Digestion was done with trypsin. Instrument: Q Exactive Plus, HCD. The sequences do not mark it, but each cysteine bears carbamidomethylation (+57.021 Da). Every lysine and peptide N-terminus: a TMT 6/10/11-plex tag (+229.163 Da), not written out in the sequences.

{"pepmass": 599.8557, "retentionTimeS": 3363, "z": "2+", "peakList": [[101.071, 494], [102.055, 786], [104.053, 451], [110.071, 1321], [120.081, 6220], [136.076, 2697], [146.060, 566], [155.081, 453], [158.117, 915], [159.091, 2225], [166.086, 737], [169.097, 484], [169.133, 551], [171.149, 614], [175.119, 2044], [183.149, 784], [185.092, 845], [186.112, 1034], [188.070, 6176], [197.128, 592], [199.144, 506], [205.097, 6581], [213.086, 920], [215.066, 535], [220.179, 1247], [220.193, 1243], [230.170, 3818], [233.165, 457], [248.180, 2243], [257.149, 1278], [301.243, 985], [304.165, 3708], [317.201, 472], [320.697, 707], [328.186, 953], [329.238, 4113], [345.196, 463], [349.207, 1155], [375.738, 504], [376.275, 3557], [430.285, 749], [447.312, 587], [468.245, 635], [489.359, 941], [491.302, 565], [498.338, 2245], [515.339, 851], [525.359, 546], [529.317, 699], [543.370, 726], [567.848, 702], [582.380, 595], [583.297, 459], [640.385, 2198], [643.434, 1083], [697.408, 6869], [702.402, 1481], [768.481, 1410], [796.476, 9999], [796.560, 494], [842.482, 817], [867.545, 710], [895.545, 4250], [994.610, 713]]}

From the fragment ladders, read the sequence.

Precursor m/z = 599.8557, charge = 2+, neutral mass = 1197.697 Da.

From a start of one proton (1.007), the b ions read from the N-terminal end:
b1 329.238: +328.231 = V with the terminal +229.16
b3 525.359: +196.121 = a gap that could be P + V
b4 640.385: +115.026 = D
b5 697.408: +57.023 = G
b6 796.476: +99.068 = V
b7 895.545: +99.069 = V
b8 994.610: +99.065 = V
From: last b ion; to: whole peptide (MH+ - H2O); difference: 186.08 = W

Reading, N- to C-terminus: V<gap 196.121>DGVVVW (unresolved stretches are given as masses).

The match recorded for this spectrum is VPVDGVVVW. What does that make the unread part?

The gap of 196.121 is PV, calculated 196.121.
The whole peptide comes to 1197.696 Da, against 1197.697 measured.

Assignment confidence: high, 99%
Fragment annotation: b6 = 796.48 | b5 = 697.41 | y1 = 205.10 | b7 = 895.55 | b1 = 329.24 | whole tag = 230.17 | y2 = 304.17 | imm(W) = 159.09 | b4 = 640.39 | a6 = 768.48 | a1 = 301.24 | b8 = 994.61 | a7 = 867.55 | int(PVDGV) = 468.25 | b3 = 525.36